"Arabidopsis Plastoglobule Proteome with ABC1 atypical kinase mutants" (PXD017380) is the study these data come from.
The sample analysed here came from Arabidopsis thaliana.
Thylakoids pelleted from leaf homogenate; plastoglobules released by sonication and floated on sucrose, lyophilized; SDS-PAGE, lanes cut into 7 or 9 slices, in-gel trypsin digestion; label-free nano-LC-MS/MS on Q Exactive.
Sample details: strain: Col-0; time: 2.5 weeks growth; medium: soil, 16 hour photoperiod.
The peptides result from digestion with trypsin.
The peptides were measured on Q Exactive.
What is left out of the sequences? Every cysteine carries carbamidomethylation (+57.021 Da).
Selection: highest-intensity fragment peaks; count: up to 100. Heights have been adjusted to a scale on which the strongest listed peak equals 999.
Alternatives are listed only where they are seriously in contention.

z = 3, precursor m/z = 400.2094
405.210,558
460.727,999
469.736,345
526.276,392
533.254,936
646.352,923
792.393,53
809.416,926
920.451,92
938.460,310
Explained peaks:
m/z 460.727: y8-H2O++
m/z 809.416: y7
m/z 405.210: y7++
m/z 526.276: y9++
m/z 469.736: y8++
m/z 938.460: b8
m/z 920.451: b8-H2O
m/z 792.393: y7-NH3
Interpretation: FLENSLFSNK (fairly confident, 90%) / FLEYLDKDR (doubtful, 5%)
The fragments do not clearly separate these candidates.
Modifications: none | Monoisotopic mass: 1197.6030 Da | Mass error: +2.8 ppm | Share of listed intensity explained: 66% | Backbone bonds with an ion: 4 of 9 | Protein match: (thale cress) hypothetical protein (AT9943_LOCUS7534, A0A7G2ECS8) | Protein's organism: Arabidopsis thaliana | Measured neutral mass: 1197.606 Da | Residues whose order the peaks leave open: N4-S8, N9-K10